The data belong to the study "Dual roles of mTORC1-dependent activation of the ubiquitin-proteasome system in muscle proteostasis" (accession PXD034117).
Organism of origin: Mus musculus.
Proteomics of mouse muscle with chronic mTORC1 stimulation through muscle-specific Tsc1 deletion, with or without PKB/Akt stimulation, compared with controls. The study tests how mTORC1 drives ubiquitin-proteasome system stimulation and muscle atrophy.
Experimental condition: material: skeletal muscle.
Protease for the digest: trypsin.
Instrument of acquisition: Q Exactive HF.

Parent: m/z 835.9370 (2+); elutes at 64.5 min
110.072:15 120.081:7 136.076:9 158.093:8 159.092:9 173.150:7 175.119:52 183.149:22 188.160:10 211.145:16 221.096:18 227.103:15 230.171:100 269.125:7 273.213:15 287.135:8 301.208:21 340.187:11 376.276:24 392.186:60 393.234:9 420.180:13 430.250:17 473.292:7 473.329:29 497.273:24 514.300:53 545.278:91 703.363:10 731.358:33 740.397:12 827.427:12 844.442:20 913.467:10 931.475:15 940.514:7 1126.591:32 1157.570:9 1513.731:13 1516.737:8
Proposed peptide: [+229.1629]-AEDWLSPEPLER (confidence 99%)
Modified residues: a TMT 6/10/11-plex tag on the N-terminus | Theoretical neutral mass: 1669.8514 Da | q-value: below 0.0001 | Protein match: Supervillin (Svil, Q8K4L3) | Neutral mass: 1669.859 Da | Order taken from the database: P7-E8, P9-E11
Peak assignments: [(175.12, "y1"), (514.30, "y4"), (740.40, "y6"), (827.43, "y7"), (940.51, "y8"), (1126.59, "y9"), (301.21, "b1"), (430.25, "b2"), (545.28, "b3"), (731.36, "b4"), (844.44, "b5"), (931.48, "b6"), (1157.57, "b8"), (158.09, "y1-NH3"), (287.14, "y2-NH3"), (497.27, "y4-NH3"), (913.47, "b6-H2O"), (273.21, "a1"), (703.36, "a4"), (183.15, "int PL-CO"), (211.15, "int PL"), (227.10, "int PE"), (340.19, "int EPL"), (159.09, "imm W"), (230.17, "whole tag")]